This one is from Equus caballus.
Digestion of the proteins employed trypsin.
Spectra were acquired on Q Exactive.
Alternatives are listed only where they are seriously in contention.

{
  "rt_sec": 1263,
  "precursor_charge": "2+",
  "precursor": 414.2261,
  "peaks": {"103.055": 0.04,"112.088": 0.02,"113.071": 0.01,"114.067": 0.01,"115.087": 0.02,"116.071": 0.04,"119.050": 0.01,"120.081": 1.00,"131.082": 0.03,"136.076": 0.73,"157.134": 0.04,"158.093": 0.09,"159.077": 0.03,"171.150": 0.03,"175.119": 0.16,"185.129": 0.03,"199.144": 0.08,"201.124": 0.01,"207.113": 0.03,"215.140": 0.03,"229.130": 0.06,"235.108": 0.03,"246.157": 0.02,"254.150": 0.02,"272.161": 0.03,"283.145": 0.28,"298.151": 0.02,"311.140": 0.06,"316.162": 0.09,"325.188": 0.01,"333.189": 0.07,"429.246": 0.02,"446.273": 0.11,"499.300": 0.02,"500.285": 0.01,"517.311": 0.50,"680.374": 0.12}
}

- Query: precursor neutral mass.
  Take the m/z, subtract 1.00728, multiply what remains by 2, and you get 826.438 Da.

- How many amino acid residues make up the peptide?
  It contains 7 residues.

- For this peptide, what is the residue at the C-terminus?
  Arginine (R)

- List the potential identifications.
  FYALSAR
Posterior probability: 0.98

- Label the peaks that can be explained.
  112.088 → immonium R-NH3
120.081 → immonium F
131.082 → internal-SA-CO
136.076 → immonium Y
157.134 → internal-AL-CO
158.093 → y1-NH3
159.077 → internal-SA
175.119 → y1
185.129 → internal-AL
201.124 → internal-LS
207.113 → internal-YA-CO
229.130 → y2-NH3
235.108 → internal-YA
246.157 → y2
254.150 → internal-ALS-H2O
272.161 → internal-ALS
283.145 → a2
311.140 → b2
316.162 → y3-NH3
333.189 → y3
429.246 → y4-NH3
446.273 → y4
499.300 → y5-H2O
500.285 → y5-NH3
517.311 → y5
680.374 → y6